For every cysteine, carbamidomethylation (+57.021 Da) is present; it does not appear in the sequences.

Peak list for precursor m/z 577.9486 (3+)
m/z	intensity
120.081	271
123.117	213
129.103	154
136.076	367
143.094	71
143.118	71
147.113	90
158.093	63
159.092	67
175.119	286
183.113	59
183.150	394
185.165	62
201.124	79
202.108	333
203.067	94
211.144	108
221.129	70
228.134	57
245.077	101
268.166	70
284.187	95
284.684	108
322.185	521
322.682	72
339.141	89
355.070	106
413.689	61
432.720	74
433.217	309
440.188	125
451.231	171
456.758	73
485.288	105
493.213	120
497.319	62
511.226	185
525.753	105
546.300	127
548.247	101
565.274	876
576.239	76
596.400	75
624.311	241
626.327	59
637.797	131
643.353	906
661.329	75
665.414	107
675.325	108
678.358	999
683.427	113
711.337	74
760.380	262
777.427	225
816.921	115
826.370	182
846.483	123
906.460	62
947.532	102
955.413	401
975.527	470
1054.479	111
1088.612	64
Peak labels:
| m/z | ion |
|---|---|
| 175.119 | y1 |
| 322.185 | y2 |
| 451.231 | y3 |
| 565.274 | y4 |
| 678.358 | y5 |
| 777.427 | y6 |
| 339.141 | b3 |
| 440.188 | b4 |
| 511.226 | b5 |
| 624.311 | b6 |
| 711.337 | b7 |
| 826.370 | b8 |
| 413.689 | b8²⁺ |
| 955.413 | b9 |
| 1054.479 | b10 |
| 158.093 | y1-NH3 |
| 433.217 | y3-H2O |
| 548.247 | y4-NH3 |
| 661.329 | y5-NH3 |
| 493.213 | b5-H2O |
| 183.113 | internal LS-H2O |
| 201.124 | internal LS |
| 203.067 | internal SD |
| 228.134 | internal LN |
| 245.077 | internal DE |
| 120.081 | imm F |
Rank 1: SNHTALSDEVLNEFR, near certain
Calculated mass: 1730.8224 Da
Error: +0.9 ppm
Cleavages seen: 12 of 14

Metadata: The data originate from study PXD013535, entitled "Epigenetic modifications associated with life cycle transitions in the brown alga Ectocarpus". The sample comes from Ectocarpus siliculosus. Sample details: strain: Ec32; material: histones from isolated nuclei; extract: acid-extracted histones, SDS-PAGE gel band, protease digest. Cleaved with trypsin. The instrument in this experiment was Q Exactive HF-X; ions were fragmented by HCD.